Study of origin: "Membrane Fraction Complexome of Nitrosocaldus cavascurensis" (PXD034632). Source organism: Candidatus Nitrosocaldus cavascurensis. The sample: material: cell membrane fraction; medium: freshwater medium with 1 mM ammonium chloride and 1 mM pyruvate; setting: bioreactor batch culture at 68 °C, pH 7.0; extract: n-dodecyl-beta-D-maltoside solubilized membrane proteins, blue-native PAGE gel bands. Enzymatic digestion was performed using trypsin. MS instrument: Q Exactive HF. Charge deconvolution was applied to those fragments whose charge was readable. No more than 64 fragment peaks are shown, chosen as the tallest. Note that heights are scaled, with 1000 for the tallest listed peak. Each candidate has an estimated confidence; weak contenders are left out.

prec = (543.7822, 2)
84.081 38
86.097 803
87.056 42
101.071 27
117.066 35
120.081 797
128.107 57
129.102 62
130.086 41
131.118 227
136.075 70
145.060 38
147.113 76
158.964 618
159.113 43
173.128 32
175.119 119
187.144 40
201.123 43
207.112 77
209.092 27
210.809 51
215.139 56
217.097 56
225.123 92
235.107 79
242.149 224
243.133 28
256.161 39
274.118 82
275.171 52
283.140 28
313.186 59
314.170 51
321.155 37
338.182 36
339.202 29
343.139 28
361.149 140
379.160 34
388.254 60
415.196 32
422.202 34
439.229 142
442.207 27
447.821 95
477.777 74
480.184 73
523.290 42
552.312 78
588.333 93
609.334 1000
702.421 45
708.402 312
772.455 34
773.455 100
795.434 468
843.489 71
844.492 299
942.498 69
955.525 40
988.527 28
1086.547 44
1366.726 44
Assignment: GSFSVGITYR
Conf.: very high
Error: -0.7 ppm
Cleavages seen: 8 of 9
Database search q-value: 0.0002
Species: Candidatus Nitrosocaldus
Order taken from the database: G1-S2
Assignments:
84.081 38 = unassigned
86.097 803 = immonium L/I
87.056 42 = unassigned
101.071 27 = unassigned
117.066 35 = a2
120.081 797 = immonium F
128.107 57 = unassigned
129.102 62 = unassigned
130.086 41 = unassigned
131.118 227 = unassigned
136.075 70 = immonium Y
145.060 38 = b2
147.113 76 = unassigned
158.964 618 = unassigned
159.113 43 = unassigned
173.128 32 = unassigned
175.119 119 = y1
187.144 40 = int. IT-CO
201.123 43 = unassigned
207.112 77 = int. SF-CO
209.092 27 = unassigned
210.809 51 = unassigned
215.139 56 = int. IT
217.097 56 = int. SF-H2O
225.123 92 = unassigned
235.107 79 = int. SF
242.149 224 = unassigned
243.133 28 = unassigned
256.161 39 = unassigned
274.118 82 = b3-H2O
275.171 52 = unassigned
283.140 28 = unassigned
313.186 59 = unassigned
314.170 51 = unassigned
321.155 37 = y2-NH3
338.182 36 = y2
339.202 29 = unassigned
343.139 28 = unassigned
361.149 140 = b4-H2O
379.160 34 = b4
388.254 60 = unassigned
415.196 32 = unassigned
422.202 34 = y3-NH3
439.229 142 = y3
442.207 27 = unassigned
447.821 95 = unassigned
477.777 74 = unassigned
480.184 73 = unassigned
523.290 42 = unassigned
552.312 78 = y4
588.333 93 = unassigned
609.334 1000 = y5
702.421 45 = unassigned
708.402 312 = y6
772.455 34 = unassigned
773.455 100 = unassigned
795.434 468 = y7
843.489 71 = unassigned
844.492 299 = unassigned
942.498 69 = y8
955.525 40 = unassigned
988.527 28 = unassigned
1086.547 44 = unassigned
1366.726 44 = unassigned